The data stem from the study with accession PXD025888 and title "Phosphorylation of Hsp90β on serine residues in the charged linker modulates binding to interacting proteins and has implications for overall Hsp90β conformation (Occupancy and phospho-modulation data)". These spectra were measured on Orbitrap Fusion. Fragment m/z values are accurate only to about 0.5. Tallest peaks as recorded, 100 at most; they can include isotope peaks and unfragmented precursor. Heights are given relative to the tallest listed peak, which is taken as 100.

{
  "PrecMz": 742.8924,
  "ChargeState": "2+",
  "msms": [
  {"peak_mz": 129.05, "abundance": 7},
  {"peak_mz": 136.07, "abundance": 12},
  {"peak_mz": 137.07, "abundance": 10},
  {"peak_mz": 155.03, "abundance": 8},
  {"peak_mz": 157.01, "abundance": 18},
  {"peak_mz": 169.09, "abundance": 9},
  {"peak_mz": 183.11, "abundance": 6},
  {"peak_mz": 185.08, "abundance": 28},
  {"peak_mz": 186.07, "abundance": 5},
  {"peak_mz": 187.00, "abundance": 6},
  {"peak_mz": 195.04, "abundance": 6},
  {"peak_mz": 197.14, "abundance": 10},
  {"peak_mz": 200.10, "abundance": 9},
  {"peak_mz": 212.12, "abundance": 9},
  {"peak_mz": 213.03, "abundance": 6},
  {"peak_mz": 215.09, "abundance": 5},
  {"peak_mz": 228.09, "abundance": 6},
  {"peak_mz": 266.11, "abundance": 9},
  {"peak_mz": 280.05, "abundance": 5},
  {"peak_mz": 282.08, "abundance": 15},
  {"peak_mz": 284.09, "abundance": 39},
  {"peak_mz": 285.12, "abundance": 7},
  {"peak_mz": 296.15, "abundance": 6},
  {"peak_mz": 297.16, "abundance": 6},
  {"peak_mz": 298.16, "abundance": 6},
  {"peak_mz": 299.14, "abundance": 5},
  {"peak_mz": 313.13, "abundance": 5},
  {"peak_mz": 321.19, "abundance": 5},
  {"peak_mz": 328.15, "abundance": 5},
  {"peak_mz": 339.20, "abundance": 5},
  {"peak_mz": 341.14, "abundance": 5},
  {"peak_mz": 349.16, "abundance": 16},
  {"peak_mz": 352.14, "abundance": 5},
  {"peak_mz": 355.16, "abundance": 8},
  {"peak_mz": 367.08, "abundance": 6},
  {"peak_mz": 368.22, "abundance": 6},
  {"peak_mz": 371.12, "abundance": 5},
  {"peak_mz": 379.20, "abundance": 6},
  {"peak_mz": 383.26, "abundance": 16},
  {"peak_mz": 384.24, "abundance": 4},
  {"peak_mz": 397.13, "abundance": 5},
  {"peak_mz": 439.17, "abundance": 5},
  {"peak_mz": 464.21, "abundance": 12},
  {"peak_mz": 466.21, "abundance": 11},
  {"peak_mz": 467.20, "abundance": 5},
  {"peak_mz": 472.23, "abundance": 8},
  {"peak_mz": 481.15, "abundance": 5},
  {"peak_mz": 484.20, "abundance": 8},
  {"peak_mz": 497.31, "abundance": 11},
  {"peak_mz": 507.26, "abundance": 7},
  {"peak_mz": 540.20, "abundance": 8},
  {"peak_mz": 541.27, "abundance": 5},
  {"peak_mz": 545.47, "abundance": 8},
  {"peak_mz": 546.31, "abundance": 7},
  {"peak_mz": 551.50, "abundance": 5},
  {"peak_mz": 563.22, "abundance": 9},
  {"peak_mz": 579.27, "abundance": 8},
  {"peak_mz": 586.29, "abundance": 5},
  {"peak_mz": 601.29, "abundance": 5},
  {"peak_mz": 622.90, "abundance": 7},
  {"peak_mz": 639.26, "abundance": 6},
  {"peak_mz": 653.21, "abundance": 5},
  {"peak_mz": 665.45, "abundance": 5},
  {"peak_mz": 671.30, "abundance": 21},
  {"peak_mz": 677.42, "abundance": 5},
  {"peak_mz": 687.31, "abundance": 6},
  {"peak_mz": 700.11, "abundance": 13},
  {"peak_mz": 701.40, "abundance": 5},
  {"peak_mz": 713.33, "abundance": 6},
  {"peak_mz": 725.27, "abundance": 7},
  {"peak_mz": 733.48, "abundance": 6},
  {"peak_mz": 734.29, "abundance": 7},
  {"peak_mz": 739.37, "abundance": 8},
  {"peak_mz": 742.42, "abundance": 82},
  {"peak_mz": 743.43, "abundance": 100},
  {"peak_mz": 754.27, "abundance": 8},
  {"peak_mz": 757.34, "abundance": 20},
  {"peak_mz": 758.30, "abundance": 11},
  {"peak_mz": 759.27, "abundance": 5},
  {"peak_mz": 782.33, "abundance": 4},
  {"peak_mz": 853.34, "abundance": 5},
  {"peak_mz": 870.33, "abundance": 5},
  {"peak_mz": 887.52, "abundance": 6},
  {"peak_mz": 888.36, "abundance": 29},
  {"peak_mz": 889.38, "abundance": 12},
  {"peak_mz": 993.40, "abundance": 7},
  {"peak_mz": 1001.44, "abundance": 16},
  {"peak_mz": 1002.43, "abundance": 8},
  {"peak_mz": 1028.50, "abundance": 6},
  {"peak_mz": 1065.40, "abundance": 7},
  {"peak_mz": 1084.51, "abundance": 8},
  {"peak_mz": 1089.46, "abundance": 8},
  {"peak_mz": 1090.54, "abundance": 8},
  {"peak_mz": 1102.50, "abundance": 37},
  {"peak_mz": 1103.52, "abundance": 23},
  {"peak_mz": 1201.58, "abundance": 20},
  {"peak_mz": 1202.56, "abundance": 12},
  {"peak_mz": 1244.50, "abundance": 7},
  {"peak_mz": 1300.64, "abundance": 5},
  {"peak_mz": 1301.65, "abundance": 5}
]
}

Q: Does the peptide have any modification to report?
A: Yes, it is modified: a heavy SILAC label on K14.

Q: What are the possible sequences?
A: {"SPVVTIMGHVDHGK(+8)": "confident"}

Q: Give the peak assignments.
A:
y1 155.03
a2 157.01
b2 185.08
y2-NH3 195.04
y2 212.12
b3-H2O 266.11
b3 284.09
y3 349.16
a4 355.16
y7²⁺ 379.20
b4 383.26
b4+i 384.24
y4 464.21
b5-H2O 466.21
b5 484.20
y5 563.22
b6-H2O 579.27
y11²⁺ 601.29
y7-H2O 739.37
y7 757.34
y7+i 758.30
y8-H2O 870.33
y8 888.36
y8+i 889.38
y9 1001.44
y9+i 1002.43
y10-H2O 1084.51
y10 1102.50
y10+i 1103.52
y11 1201.58
y11+i 1202.56
y12 1300.64

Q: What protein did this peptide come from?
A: Translation initiation factor IF-2, mitochondrial (MTIF2, P46199), residues 180 to 193.

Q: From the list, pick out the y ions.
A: y1, y2, y3, y4, y5, y7, y8, y9, y10, y11 and y12.